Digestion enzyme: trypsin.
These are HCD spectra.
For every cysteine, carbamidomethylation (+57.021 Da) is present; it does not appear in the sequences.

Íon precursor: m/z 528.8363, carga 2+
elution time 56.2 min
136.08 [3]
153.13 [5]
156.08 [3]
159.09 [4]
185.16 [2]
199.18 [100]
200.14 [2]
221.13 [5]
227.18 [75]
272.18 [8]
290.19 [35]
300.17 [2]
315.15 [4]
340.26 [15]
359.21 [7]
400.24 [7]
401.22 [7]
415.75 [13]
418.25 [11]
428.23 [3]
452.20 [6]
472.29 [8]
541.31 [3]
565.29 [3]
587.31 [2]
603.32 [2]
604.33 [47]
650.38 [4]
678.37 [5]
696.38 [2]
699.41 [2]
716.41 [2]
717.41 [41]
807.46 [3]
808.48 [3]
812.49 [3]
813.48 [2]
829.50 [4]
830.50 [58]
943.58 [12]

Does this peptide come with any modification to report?
Yes. Mods: a heavy SILAC label on K8.

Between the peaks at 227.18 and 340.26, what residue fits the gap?
The residue matching the gap of 113.08 is leucine or isoleucine (L/I), residue mass 113.08.

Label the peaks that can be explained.
153.13  y_1 +K(+6.02)
290.19  y_2 +H
418.25  y_3 +Q
604.33  y_4 +W
717.41  y_5 +I
359.21  y_5++
830.50  y_6 +L
415.75  y_6++
943.58  y_7 +L
472.29  y_7++
227.18  b_2 +LL
340.26  b_3 +L
272.18  y_2-H2O
400.24  y_3-H2O
401.22  y_3-NH3
587.31  y_4-NH3
813.48  y_6-NH3
199.18  a_2
300.17  internal IW
315.15  internal WQ
428.23  internal IWQ
452.20  internal WQH
541.31  internal LIWQ
565.29  internal IWQH
159.09  W immonium

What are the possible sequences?
LLLIWQHK(+6.02) - 99%

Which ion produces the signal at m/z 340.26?
The ion b_3 accounts for m/z 340.26: the first 3 residues (LLL), charge 1+.

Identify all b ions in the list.
b2 and b3.